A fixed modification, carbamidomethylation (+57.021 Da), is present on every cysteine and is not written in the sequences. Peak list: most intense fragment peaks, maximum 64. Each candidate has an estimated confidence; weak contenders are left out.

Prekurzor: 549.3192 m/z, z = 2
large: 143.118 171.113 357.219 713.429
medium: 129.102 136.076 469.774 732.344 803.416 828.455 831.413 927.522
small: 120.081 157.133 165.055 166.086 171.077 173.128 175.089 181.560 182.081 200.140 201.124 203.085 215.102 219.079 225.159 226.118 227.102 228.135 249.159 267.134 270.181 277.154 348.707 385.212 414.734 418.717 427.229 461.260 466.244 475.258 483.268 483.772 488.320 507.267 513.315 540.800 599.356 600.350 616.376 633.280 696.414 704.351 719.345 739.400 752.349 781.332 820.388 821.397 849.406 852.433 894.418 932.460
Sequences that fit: {"AVVDPQTRVL": "99%"}
PTMs: none
Explained intensity: 55%
Bond coverage: 6 of 9
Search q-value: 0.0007
Neutral mass: 1096.624 Da
Termini: one end was not made by the enzyme
Residues whose order the peaks leave open: A1-V2, T7-V9
Peak labels: 488.32 y4+ | 616.38 y5+ | 713.43 y6+ | 357.22 y6++ | 828.46 y7+ | 414.73 y7++ | 927.52 y8+ | 171.11 b2+ | 270.18 b3+ | 385.21 b4+ | 483.77 b9++ | 599.36 y5-NH3+ | 348.71 y6-NH3++ | 475.26 b9-NH3++ | 143.12 a2+ | 540.80 precursor-NH3++ | 215.10 int VD | 226.12 int PQ | 483.27 int PQTR

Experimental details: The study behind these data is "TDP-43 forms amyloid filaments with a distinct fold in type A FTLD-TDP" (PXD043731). The sample was sourced from Homo sapiens. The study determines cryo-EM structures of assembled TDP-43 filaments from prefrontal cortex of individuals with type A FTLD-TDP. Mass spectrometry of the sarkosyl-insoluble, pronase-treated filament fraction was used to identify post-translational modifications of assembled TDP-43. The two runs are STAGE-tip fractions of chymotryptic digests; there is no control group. The protein sample was treated with chymotrypsin for digestion. How were the spectra acquired? On Orbitrap Eclipse, using HCD.